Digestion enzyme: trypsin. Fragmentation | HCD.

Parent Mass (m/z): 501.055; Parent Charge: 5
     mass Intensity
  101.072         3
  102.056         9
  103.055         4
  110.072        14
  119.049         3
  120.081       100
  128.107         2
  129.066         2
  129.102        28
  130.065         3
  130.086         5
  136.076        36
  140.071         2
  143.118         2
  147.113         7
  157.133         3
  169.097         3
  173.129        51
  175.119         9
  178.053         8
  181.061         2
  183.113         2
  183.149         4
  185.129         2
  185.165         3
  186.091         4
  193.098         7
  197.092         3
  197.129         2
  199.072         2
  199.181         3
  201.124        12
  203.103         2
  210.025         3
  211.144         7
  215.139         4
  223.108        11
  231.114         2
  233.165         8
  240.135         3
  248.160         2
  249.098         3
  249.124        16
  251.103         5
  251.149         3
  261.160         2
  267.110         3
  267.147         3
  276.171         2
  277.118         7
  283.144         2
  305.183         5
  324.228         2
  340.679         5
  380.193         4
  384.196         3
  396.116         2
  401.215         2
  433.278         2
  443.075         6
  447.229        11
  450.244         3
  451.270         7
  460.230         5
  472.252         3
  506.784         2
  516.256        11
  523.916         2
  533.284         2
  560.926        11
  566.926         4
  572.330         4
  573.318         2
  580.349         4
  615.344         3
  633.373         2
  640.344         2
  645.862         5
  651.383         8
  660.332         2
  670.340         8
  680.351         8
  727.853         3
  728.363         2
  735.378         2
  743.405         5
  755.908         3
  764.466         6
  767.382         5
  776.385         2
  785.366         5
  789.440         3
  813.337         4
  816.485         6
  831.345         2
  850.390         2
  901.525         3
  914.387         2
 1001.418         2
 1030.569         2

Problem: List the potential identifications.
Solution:
#1 FETEKNNGAGYFLEHLAFKGTK - 99%

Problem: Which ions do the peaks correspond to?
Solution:
102.056 imm(E)
110.072 imm(H)
120.081 imm(F)
129.102 y1-H2O
130.086 y1-NH3
136.076 imm(Y)
147.113 y1
248.160 y2
249.124 a2
277.118 b2
305.183 y3
380.193 internal-LEH
433.278 y4
451.270 y8 2+
506.784 y9-H2O 2+
572.330 y10 2+
580.349 y5
633.373 y6-H2O
645.862 y11 2+
651.383 y6
755.908 y13 2+
764.466 y7
901.525 y8
1030.569 y9

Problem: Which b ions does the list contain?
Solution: b2.

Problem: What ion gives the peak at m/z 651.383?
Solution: Ion: y6. m/z: 651.383. Corresponds to the last 6 residues (AFKGTK), charge 1+.